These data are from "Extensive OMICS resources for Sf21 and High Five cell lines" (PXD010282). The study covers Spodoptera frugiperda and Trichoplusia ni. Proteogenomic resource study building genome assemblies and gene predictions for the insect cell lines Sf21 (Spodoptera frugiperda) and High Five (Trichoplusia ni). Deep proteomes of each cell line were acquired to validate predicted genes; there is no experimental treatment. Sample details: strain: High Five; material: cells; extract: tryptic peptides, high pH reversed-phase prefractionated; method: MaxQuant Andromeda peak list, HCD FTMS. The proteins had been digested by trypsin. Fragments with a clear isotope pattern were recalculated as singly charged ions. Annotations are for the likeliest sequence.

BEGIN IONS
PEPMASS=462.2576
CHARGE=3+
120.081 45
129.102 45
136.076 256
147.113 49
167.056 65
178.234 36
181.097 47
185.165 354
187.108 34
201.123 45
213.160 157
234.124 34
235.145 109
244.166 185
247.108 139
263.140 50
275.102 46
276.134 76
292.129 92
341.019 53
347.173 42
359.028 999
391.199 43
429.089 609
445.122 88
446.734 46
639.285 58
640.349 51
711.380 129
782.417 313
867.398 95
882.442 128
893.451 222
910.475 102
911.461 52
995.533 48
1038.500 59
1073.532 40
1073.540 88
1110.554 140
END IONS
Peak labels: y1-H2O (129.102), Y immonium (136.076), y1 (147.113), a2 (185.165), b2 (213.160), y2 (244.166), int VYQ (391.199), y9-H2O^2+ (446.734), y6 (640.349), y7 (711.380), y8 (782.417), y9-NH3 (893.451), y9 (910.475), y10 (1073.540)
Proposed sequence: VIVYQAATHSAPK
Match confidence: 99%
Chemical formula: C63H101N17O18
Monoisotopic mass: 1383.7510 Da
Intensity explained: 39%
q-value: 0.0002
Species: Trichoplusia ni
Neutral mass: 1383.751 Da